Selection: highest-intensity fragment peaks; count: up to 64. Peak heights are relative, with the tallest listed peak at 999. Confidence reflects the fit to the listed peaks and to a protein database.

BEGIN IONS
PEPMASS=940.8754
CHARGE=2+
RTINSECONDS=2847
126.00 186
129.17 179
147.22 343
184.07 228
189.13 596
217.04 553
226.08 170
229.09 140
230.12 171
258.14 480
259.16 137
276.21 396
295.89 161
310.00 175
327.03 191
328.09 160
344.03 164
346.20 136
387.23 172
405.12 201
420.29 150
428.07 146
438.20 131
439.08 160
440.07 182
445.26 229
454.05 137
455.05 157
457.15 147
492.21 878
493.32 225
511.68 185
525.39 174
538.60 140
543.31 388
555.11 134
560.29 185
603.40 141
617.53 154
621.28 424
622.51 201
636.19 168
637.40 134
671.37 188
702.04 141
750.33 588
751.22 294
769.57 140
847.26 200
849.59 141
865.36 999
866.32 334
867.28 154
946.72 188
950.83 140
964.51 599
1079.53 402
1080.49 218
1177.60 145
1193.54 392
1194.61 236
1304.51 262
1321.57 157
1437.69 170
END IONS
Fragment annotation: y1 (147.22), y2 (276.21), y3 (405.12), y4 (492.21), y5 (621.28), y6 (750.33), y7 (865.36), y8 (964.51), y9 (1079.53), y10 (1193.54), y11 (1321.57), b2 (217.04), b4 (445.26), b5 (560.29), y1-H2O (129.17), y2-H2O (258.14), y3-H2O (387.23), y11-NH3 (1304.51), b4-NH3 (428.07), b5-NH3 (543.31), b6-NH3 (671.37), a2 (189.13), y4 M+1 (493.32), y6 M+1 (751.22), y7 M+1 (866.32), y9 M+1 (1080.49), y10 M+1 (1194.61)
Best hit: SENNDQNDVDEESEEK
Conf.: high
Next best: n/a
Modified residues: none | Formula: C71H109N21O39 | Intensity explained: 63% | Bond coverage: 13 of 15 | Protein match: Binder of USO1 and GRH1 protein 1 (BUG1, Q12191) | Position in protein: 75-90 | Protein's organism: Saccharomyces cerevisiae

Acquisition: Species: Saccharomyces cerevisiae. Proteins were proteolysed with trypsin. Note that the instrument was Orbitrap Fusion Lumos. Fragments were measured at unit resolution, so match them within 0.5 m/z.